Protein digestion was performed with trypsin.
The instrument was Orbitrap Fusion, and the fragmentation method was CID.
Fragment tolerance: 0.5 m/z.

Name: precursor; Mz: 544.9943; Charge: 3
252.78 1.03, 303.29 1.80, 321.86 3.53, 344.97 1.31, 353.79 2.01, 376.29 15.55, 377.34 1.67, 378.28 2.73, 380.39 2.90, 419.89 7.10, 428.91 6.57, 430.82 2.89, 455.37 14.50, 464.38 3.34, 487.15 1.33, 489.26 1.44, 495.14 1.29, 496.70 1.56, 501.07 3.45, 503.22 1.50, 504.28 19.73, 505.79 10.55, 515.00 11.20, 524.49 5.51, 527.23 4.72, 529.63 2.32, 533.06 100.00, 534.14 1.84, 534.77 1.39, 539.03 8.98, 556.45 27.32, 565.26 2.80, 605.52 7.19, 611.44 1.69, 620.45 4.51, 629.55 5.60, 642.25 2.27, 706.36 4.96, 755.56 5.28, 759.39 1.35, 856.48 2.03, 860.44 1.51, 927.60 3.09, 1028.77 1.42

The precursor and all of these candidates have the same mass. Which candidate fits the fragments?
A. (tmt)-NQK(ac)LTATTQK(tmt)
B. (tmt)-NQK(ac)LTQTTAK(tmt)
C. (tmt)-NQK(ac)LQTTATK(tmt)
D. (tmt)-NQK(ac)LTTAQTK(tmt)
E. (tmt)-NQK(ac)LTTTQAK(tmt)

A - (tmt)-NQK(ac)LTATTQK(tmt). For the b and y ions, the match counts are 20 for A, 9 for B, 7 for C, 13 for D and 10 for E.

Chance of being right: 0.99
Peak assignments:
  321.86 b3^2
  353.79 y4^2
  376.29 y1
  377.34 y1 13C
  378.28 b4^2
  380.39 y5-H2O^2
  419.89 b5-H2O^2
  428.91 b5^2
  455.37 b2-NH3 or b6-H2O^2
  464.38 b6^2
  504.28 y2
  505.79 b7-H2O^2
  515.00 b7^2
  539.03 precursor-H2O^3
  556.45 b8-H2O^2
  565.26 b8^2
  605.52 y3
  620.45 b9-H2O^2
  629.55 b9^2
  642.25 b3
  706.36 y4
  755.56 b4
  856.48 b5
  927.60 b6